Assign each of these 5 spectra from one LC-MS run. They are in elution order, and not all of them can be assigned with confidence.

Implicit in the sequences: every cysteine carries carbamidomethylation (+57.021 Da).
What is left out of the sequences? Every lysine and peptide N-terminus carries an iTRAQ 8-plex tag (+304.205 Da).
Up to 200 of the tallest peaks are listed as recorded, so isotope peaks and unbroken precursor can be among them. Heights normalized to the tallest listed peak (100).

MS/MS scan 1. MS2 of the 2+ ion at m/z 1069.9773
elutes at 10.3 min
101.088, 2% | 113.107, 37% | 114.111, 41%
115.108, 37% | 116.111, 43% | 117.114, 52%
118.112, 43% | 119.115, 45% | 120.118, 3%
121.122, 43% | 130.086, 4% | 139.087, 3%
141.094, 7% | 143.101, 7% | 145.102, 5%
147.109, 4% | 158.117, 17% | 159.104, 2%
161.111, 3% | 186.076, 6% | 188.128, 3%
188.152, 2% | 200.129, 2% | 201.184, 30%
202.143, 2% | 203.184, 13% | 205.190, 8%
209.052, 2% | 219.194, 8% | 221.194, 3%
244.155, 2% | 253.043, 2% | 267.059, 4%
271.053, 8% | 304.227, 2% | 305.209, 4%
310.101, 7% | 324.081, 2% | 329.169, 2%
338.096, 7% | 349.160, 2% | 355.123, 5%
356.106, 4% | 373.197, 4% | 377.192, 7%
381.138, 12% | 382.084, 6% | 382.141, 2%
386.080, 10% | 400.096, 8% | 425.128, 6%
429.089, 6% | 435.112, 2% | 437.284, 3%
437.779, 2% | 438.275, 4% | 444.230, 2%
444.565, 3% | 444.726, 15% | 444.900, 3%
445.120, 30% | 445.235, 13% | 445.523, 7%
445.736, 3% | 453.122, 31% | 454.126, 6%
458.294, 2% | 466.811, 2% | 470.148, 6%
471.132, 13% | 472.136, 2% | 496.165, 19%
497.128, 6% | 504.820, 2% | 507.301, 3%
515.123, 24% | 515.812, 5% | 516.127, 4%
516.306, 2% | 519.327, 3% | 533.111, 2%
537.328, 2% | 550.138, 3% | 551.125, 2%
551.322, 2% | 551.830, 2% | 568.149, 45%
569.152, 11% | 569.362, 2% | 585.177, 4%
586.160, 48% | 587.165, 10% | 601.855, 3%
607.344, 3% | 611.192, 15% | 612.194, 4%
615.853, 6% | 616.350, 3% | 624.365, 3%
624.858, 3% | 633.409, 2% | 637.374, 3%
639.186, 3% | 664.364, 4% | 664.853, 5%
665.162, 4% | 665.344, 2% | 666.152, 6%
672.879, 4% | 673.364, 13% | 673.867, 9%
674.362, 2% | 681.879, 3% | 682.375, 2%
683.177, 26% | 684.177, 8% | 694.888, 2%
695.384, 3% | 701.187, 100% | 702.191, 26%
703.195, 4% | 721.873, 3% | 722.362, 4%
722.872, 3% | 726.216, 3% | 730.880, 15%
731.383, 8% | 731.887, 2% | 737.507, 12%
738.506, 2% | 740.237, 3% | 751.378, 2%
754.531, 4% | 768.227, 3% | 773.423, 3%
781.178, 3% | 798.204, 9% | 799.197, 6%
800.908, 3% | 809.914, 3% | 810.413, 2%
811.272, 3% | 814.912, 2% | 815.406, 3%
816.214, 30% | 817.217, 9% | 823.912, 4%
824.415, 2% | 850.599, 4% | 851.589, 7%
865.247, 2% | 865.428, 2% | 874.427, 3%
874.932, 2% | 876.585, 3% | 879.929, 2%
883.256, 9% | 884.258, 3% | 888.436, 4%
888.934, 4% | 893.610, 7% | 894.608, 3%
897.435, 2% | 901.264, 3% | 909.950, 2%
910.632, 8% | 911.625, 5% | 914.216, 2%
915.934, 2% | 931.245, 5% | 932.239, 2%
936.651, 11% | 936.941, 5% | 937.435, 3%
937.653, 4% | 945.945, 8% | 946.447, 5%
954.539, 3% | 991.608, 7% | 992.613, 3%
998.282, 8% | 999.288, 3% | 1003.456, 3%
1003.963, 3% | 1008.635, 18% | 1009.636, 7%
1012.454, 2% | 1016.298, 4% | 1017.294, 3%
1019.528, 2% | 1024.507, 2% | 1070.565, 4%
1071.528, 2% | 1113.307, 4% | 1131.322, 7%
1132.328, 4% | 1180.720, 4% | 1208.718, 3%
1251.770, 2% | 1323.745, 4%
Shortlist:
- KRDAEDDGEEDDD and a sodium ion in place of a proton (+21.982 Da), position not fixed by the fragments, fairly high
Protein match: Acidic leucine-rich nuclear phosphoprotein 32 family member E (Anp32e, Q5XIE0)
Explained peaks: y2 +D[+21.9819]D 271.053; y3 +D 386.080; y4 +E 515.123; y6 +GE 701.187; y7 +D 816.214; y8 +D 931.245; y10 +AE 1131.322; b1 +K 737.507; b2 +R 893.610; b3 +D 1008.635; b5 +AE 1208.718; b6 +D 1323.745; b12^2 1003.456; y2-18 253.043; y6-18 683.177; y7-18 798.204; y10-18 1113.307; b2-17 876.585; b3-17 991.608; a5 1180.720; int EDD[+21.9819] 382.084; intact tag 305.209; tag reporter 113.107; tag reporter 114.111; tag reporter 115.108; tag reporter 116.111; tag reporter 117.114; tag reporter 118.112; tag reporter 119.115; tag reporter 120.118; tag reporter 121.122; y4 isotope 516.127; y6-18 isotope 684.177; y6 isotope 702.191; y6 2nd isotope 703.195; b1 isotope 738.506; y7-18 isotope 799.197; y7 isotope 817.217; b2 isotope 894.608; y8 isotope 932.239; b3-17 isotope 992.613; b12^2 isotope 1003.963; b3 isotope 1009.636; y10 isotope 1132.328

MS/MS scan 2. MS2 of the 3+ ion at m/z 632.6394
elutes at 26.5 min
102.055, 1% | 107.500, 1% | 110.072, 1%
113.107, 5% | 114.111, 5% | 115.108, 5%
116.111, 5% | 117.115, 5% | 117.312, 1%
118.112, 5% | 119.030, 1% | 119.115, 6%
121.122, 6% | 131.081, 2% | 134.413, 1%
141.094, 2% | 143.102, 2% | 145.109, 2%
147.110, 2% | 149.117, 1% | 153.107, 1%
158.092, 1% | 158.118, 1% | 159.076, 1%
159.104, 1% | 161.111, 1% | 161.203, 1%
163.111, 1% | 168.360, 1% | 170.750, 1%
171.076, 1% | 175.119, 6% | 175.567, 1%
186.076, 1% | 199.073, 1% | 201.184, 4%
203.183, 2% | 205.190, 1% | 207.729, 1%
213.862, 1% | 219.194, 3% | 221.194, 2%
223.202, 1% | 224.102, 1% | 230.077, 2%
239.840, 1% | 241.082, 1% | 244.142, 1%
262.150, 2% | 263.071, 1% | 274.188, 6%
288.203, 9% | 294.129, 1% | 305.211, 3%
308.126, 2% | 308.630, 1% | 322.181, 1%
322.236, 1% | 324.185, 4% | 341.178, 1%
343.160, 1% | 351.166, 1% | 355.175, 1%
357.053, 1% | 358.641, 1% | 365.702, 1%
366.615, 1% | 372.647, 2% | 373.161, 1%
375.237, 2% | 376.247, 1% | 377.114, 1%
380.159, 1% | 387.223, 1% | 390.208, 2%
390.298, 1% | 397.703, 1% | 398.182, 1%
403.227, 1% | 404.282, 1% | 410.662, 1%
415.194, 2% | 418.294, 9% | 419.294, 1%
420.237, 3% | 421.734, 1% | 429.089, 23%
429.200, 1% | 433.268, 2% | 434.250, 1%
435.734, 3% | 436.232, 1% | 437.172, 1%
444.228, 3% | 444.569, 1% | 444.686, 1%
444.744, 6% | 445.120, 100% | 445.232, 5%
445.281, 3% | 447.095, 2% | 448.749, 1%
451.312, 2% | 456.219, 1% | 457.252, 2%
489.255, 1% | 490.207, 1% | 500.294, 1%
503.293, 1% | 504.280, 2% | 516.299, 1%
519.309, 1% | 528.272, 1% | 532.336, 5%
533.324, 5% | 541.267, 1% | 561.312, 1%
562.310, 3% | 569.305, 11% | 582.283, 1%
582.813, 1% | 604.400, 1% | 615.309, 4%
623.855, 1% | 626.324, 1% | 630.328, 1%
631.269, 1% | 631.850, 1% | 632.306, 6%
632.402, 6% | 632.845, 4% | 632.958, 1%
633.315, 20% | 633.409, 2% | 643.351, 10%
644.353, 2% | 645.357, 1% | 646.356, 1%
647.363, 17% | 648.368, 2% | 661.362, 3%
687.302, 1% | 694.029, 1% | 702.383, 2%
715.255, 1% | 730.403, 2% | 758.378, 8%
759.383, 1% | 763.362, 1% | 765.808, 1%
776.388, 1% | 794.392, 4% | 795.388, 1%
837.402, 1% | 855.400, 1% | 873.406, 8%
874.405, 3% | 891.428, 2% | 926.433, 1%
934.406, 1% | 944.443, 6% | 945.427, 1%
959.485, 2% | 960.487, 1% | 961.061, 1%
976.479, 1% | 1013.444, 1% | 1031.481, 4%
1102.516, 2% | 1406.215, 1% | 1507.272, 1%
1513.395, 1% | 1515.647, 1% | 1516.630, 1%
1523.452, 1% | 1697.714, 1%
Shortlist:
- LNDM[+15.9949]ASADDGT[-18.0106]LQSR, very low
- LNDM[+15.9949]ASAD[-18.0106]DGTLQSR, very low
- LNDM[+15.9949]ASADD[-18.0106]GTLQSR, very low
Explained peaks, taking the likeliest candidate: y1 +R 175.119; y2 +S 262.150; y3 +Q 390.208; y4 +L 503.293; y6 +GT[-18.0106] 643.351; y6^2 322.181; y7 +D 758.378; y8 +D 873.406; y9 +A 944.443; y10 +S 1031.481; y11 +A 1102.516; b1 +L 418.294; b2 +N 532.336; b3 +D 647.363; b4 +M[+15.9949] 794.392; y1-17 158.092; y2-18 244.142; y5-17 569.305; y6-17 626.324; y8-18 855.400; y9-18 926.433; y10-18 1013.444; b3-17 630.328; b4-64 730.403; b4-18 776.388; a1 390.298; int NDM[+15.9949] 377.114; intact tag 305.211; tag reporter 113.107; tag reporter 114.111; tag reporter 115.108; tag reporter 116.111; tag reporter 117.115; tag reporter 118.112; tag reporter 119.115; tag reporter 121.122; b1 isotope 419.294; y6 isotope 644.353; y6 2nd isotope 645.357; b3 isotope 648.368; y7 isotope 759.383; b4 isotope 795.388; y8 isotope 874.405

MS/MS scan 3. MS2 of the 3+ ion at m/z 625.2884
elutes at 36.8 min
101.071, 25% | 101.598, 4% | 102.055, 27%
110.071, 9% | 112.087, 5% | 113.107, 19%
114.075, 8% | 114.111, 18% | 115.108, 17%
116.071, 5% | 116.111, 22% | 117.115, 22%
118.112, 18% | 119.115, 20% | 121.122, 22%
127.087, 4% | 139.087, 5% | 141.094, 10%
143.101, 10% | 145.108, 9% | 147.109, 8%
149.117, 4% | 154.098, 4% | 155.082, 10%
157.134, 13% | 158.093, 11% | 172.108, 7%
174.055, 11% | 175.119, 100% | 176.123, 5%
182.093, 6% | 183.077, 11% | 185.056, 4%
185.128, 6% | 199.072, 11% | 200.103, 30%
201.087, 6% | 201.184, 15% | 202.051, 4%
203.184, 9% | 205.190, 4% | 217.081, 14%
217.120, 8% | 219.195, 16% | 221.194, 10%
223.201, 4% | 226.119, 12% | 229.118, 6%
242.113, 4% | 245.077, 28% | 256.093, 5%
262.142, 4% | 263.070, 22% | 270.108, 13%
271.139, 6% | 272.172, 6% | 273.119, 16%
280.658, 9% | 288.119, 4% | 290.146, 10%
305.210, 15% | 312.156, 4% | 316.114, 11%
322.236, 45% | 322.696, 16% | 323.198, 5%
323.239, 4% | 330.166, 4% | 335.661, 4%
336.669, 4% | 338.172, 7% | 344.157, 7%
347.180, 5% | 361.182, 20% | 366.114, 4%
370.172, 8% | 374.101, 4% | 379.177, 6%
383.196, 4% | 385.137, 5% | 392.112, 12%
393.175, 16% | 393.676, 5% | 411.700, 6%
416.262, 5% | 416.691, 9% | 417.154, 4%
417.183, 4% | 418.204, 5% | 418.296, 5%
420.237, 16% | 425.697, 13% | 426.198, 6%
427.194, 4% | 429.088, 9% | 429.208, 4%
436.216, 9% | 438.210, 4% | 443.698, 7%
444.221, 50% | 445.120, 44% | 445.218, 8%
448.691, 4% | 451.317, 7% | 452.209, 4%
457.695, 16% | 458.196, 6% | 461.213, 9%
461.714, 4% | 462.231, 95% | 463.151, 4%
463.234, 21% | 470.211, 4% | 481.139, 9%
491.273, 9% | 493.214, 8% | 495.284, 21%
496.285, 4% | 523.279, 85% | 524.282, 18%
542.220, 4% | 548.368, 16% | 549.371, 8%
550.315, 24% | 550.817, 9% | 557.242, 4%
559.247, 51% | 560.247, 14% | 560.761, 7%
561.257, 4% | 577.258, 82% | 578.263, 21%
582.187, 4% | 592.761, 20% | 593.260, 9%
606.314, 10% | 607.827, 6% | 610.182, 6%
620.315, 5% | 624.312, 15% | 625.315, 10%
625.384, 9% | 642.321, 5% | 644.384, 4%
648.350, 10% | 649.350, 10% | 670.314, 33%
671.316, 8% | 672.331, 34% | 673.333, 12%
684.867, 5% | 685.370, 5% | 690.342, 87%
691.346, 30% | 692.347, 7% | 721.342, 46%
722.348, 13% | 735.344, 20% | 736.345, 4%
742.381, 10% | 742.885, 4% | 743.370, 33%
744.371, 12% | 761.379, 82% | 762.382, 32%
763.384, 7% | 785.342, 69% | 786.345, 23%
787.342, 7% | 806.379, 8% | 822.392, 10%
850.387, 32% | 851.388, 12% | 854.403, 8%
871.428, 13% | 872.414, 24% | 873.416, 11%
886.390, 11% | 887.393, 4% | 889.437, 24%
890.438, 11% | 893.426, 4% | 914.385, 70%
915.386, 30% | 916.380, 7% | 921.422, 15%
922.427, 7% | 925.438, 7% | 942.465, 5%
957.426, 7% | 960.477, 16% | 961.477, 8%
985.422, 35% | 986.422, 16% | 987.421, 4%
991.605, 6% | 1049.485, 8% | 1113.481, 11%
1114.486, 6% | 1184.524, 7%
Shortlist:
- W[+31.9898]M[+15.9949]DEAQALDTADR, fairly high
Protein match: N(alpha)-acetyltransferase 15, NatA auxiliary subunit (Naa15, D3ZD89)
Explained peaks: y1 +R 175.119; y2 +D 290.146; y3 +A 361.182; y4 +T 462.231; y5 +D 577.258; y6 +L 690.342; y7 +A 761.379; y8 +Q 889.437; y8^2 445.218; y9 +A 960.477; b1 +W[+31.9898] 523.279; b2 +M[+15.9949] 670.314; b3 +D 785.342; b4 +E 914.385; b5 +A 985.422; b6 +Q 1113.481; b7 +A 1184.524; y1-17 158.093; y2-17 273.119; y3-17 344.157; y4-18 444.221; y5-18 559.247; y6-18 672.331; y6-18^2 336.669; y7-18 743.370; y8-18 871.428; y8-17 872.414; y8-18^2 436.216; y9-18 942.465; b2-64 606.314; b3-64 721.342; b4-64 850.387; b5-64 921.422; b6-64 1049.485; a1 495.284; a2 642.321; a4 886.390; a5 957.426; int AL-28 157.134; int AQ-28 172.108; int EA-18 183.077; int AL 185.128; int DT-18 199.072; int AQ 200.103; int EA 201.087; int DT 217.081; int LD 229.118; int DE 245.077; int M[+15.9949]D 263.070; int DTA-18 270.108; int AQA 271.139; int DTA 288.119; int LDT-18 312.156; int DEA 316.114; int LDT 330.166; int M[+15.9949]DE-18 374.101; int M[+15.9949]DE 392.112; int M[+15.9949]DEA 463.151; imm. Q 101.071; imm. E 102.055; imm. R-17 112.087; intact tag 305.210; tag reporter 113.107; tag reporter 114.111; tag reporter 115.108; tag reporter 116.111; tag reporter 117.115; tag reporter 118.112; tag reporter 119.115; tag reporter 121.122; y1 isotope 176.123; y4 isotope 463.234; a1 isotope 496.285; b1 isotope 524.282; y5-18 isotope 560.247; y5-18 2nd isotope 561.257; y5 isotope 578.263; b2 isotope 671.316; y6-18 isotope 673.333; y6 isotope 691.346; y6 2nd isotope 692.347; b3-64 isotope 722.348; y7-18 isotope 744.371; y7 isotope 762.382; y7 2nd isotope 763.384; b3 isotope 786.345; b3 2nd isotope 787.342; b4-64 isotope 851.388; y8-17 isotope 873.416; a4 isotope 887.393; y8 isotope 890.438; b4 isotope 915.386; b4 2nd isotope 916.380; b5-64 isotope 922.427; y9 isotope 961.477; b5 isotope 986.422; b5 2nd isotope 987.421; b6 isotope 1114.486

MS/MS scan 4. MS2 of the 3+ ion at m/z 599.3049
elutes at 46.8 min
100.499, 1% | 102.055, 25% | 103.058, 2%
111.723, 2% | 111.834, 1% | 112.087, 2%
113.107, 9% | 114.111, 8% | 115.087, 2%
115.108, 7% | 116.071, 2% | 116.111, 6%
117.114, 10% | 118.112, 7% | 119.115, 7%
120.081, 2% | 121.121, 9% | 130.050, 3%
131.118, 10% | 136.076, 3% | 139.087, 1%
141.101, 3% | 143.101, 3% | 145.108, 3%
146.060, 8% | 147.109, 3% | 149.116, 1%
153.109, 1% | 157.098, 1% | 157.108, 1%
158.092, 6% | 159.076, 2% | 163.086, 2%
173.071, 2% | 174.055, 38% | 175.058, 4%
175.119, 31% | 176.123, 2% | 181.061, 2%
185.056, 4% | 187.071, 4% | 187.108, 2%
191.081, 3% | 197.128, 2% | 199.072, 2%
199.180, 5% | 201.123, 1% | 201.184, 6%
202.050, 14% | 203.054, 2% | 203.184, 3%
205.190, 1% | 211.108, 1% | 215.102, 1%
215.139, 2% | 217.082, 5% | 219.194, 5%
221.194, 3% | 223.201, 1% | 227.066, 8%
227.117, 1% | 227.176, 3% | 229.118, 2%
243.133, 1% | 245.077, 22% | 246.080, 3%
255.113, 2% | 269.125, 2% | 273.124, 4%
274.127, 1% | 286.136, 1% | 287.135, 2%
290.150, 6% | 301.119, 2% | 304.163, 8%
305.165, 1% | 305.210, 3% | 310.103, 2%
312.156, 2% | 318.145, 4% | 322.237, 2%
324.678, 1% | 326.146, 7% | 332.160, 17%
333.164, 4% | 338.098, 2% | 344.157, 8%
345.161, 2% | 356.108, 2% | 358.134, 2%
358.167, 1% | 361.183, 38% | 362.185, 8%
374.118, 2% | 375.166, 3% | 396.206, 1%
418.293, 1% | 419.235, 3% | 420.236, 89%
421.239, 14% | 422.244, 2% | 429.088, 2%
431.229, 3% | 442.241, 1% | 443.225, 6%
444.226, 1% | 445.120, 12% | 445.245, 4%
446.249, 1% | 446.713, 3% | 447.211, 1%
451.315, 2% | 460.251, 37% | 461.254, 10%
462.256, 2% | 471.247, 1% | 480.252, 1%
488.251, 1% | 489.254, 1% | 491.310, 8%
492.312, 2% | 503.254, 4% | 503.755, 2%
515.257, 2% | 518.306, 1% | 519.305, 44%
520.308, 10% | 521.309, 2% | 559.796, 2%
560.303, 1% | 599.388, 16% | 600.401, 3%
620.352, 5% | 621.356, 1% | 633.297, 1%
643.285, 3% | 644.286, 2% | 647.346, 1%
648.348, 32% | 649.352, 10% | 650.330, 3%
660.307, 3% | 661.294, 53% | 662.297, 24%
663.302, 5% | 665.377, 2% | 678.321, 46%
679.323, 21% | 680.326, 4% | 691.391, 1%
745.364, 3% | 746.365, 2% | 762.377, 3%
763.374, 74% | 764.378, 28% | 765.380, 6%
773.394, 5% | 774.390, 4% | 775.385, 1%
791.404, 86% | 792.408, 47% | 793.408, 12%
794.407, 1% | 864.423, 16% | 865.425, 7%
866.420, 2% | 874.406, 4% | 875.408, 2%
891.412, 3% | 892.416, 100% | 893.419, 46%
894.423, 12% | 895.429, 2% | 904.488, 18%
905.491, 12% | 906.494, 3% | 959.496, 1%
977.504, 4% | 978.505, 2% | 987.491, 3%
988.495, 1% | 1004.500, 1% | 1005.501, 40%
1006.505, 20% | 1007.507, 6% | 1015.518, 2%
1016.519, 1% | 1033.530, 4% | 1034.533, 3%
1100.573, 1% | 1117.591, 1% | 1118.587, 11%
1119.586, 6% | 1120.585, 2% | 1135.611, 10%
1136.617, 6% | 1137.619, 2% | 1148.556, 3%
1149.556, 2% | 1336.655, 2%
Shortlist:
- DVEDEILW[+31.9898]VGER, fairly high
Protein match: Spectrin beta chain (Sptbn1, A6JQC5)
Explained peaks: y1 +R 175.119; y2 +E 304.163; y3 +G 361.183; y4 +V 460.251; y5 +W[+31.9898] 678.321; y6 +L 791.404; y6^2 396.206; y7 +I 904.488; y8 +E 1033.530; y9 +D 1148.556; b1 +D 420.236; b2 +V 519.305; b3 +E 648.348; b4 +D 763.374; b5 +E 892.416; b6 +I 1005.501; b7 +L 1118.587; b8 +W[+31.9898] 1336.655; y1-18 157.108; y1-17 158.092; y2-17 287.135; y3-17 344.157; y4-18 442.241; y4-17 443.225; y5-18 660.307; y5-17 661.294; y6-18 773.394; y8-18 1015.518; b4-18 745.364; b5-18 874.406; b6-18 987.491; b7-18 1100.573; a2 491.310; a3 620.352; a5 864.423; a6 977.504; int VG 157.098; int GE-28 159.076; int GE 187.071; int IL-28 199.180; int VE-28 201.123; int VE-18 211.108; int EI-28 215.139; int ED-28 217.082; int ED-18 227.066; int IL 227.176; int VE 229.118; int EI 243.133; int ED 245.077; int VGE 286.136; int W[+31.9898]V-28 290.150; int W[+31.9898]V 318.145; int LW[+31.9898] 332.160; int EDE-18 356.108; int EDE 374.118; int W[+31.9898]VG 375.166; int LW[+31.9898]V 431.229; int ILW[+31.9898] 445.245; int DEIL 471.247; int LW[+31.9898]VG 488.251; imm. E 102.055; imm. R-17 112.087; intact tag 305.210; tag reporter 113.107; tag reporter 114.111; tag reporter 115.108; tag reporter 116.111; tag reporter 117.114; tag reporter 118.112; tag reporter 119.115; tag reporter 121.121; imm. E isotope 103.058; y1 isotope 176.123; int ED isotope 246.080; y2 isotope 305.165; int LW[+31.9898] isotope 333.164; y3-17 isotope 345.161; y3 isotope 362.185; b1 isotope 421.239; b1 2nd isotope 422.244; y4-17 isotope 444.226; int ILW[+31.9898] isotope 446.249; y4 isotope 461.254; y4 2nd isotope 462.256; a2 isotope 492.312; b2 isotope 520.308; b2 2nd isotope 521.309; a3 isotope 621.356; b3 isotope 649.352; y5-17 isotope 662.297; y5-17 2nd isotope 663.302; y5 isotope 679.323; y5 2nd isotope 680.326; b4-18 isotope 746.365; b4 isotope 764.378; b4 2nd isotope 765.380; y6-18 isotope 774.390; y6-18 2nd isotope 775.385; y6 isotope 792.408; y6 2nd isotope 793.408; y6 3rd isotope 794.407; a5 isotope 865.425; a5 2nd isotope 866.420; b5-18 isotope 875.408; b5 isotope 893.419; b5 2nd isotope 894.423; b5 3rd isotope 895.429; y7 isotope 905.491; y7 2nd isotope 906.494; a6 isotope 978.505; b6-18 isotope 988.495; b6 isotope 1006.505; b6 2nd isotope 1007.507; y8-18 isotope 1016.519; y8 isotope 1034.533; b7 isotope 1119.586; b7 2nd isotope 1120.585; y9 isotope 1149.556

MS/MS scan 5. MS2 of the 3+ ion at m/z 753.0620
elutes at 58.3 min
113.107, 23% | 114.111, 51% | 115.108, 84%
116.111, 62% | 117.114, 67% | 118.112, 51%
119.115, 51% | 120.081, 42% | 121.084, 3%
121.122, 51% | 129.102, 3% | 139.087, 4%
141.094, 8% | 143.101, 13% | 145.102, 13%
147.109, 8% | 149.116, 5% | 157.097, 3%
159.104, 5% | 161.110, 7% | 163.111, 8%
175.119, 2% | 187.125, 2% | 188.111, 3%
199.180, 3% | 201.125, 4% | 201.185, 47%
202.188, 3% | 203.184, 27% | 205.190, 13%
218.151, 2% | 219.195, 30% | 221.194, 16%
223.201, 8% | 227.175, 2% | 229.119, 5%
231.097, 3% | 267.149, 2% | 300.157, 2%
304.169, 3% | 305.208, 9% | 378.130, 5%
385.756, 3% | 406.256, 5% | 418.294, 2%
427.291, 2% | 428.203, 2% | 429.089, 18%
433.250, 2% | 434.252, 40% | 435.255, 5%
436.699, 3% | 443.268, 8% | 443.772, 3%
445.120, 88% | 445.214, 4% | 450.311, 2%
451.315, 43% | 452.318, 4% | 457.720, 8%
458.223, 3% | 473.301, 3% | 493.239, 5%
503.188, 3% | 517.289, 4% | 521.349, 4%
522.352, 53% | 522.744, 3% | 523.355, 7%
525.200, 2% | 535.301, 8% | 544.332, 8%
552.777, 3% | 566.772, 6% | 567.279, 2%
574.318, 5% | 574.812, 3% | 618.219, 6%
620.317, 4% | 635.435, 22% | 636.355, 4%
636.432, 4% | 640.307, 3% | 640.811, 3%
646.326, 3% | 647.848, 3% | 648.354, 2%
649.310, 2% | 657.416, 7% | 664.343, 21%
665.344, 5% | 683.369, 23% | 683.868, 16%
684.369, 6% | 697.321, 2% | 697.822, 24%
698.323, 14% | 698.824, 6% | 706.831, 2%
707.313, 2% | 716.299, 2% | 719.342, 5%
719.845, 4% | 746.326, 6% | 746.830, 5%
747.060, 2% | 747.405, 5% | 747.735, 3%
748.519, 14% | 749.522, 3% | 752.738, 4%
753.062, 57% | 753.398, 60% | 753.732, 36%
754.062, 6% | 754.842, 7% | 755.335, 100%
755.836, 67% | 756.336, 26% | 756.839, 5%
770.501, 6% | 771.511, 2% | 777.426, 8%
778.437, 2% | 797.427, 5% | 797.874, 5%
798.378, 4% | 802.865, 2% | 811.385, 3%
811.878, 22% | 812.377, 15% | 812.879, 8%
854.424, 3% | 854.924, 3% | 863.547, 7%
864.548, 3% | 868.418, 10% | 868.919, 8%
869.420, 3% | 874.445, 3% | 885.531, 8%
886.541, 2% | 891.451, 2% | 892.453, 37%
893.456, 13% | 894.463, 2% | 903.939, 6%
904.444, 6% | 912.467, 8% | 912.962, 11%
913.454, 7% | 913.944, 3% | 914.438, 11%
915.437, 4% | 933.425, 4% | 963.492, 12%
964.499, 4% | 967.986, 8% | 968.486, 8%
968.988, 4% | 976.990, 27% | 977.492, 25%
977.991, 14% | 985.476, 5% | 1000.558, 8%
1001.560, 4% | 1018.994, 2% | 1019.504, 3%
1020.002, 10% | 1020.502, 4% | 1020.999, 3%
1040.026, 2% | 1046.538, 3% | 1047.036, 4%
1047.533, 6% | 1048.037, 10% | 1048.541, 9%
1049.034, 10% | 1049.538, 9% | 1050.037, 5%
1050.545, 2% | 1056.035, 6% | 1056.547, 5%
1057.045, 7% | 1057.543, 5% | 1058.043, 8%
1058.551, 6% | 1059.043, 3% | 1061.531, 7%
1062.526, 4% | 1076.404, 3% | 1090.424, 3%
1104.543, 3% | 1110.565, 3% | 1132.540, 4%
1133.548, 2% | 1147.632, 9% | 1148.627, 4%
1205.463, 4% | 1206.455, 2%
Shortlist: unidentified

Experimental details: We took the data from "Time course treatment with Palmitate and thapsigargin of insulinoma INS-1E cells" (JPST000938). The sample was taken from Rattus rattus. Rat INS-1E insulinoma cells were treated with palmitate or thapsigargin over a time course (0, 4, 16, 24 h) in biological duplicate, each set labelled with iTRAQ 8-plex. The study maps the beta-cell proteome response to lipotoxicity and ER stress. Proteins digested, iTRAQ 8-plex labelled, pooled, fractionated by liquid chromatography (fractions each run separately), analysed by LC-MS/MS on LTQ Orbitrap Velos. Recorded for this sample: material: INS-1E insulinoma cells; strain: INS-1E. Proteolysis was carried out with trypsin. For these measurements the instrument was LTQ Orbitrap Velos and fragmentation was done by HCD.